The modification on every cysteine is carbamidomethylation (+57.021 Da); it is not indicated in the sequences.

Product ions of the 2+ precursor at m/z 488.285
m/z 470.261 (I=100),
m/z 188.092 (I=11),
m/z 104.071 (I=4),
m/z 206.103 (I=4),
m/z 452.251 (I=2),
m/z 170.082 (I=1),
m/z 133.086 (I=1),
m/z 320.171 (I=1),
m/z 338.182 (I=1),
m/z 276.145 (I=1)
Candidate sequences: no peptide assigned
Measured neutral mass: 974.555 Da

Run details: The sample analysed here came from Mus musculus. Digestion of the proteins employed trypsin. Tandem mass spectra were obtained on Q Exactive Plus by means of HCD fragmentation.